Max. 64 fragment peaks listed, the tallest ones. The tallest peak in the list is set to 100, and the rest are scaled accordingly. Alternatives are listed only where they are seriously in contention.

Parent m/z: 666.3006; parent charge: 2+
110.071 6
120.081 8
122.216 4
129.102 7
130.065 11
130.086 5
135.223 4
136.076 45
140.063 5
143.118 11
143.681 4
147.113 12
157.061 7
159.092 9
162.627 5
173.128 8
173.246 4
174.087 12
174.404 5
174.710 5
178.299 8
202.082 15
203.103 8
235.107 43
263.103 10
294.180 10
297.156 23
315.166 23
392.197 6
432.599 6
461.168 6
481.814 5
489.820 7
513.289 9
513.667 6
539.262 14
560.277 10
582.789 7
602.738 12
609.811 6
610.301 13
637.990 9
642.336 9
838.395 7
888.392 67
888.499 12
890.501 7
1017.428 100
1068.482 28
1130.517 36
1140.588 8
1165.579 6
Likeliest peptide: NSLES[+27.9949]YAFNMK (fairly confident, 90%)
Mods: formylation on S5; Monoisotopic mass: 1330.5864 Da; Precursor error: +0.2 ppm; Matched intensity: 60%; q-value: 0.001; From protein: Heat shock cognate 71 kDa protein (HSPA8, P11142); Location: 540-550; Taxon: Homo sapiens; Measured neutral mass: 1330.587 Da; Order not shown by the fragments: N1-S2, S5-Y6, N9-M10
Annotated peaks:
imm(F): 120.081
y1-H2O: 129.102
y1-NH3: 130.086
imm(Y): 136.076
y1: 147.113
a2: 174.087
b2: 202.082
YA internal: 235.107
b3-H2O: 297.156
b3: 315.166
y3: 392.197
y4: 539.262
y5: 610.301
y7: 888.392
y8: 1017.428
y9: 1130.517

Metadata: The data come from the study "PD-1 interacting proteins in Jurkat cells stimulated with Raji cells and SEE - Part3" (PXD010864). Sample: Homo sapiens. Sample conditions: strain: Jurkat T cells with Raji B cells; material: cell lysate; extract: Strep-Tactin affinity purification of PD-1 complexes. The digestion used trypsin. Instrument of acquisition: Orbitrap Fusion Lumos. Fragments with a clear isotope pattern were recalculated as singly charged ions.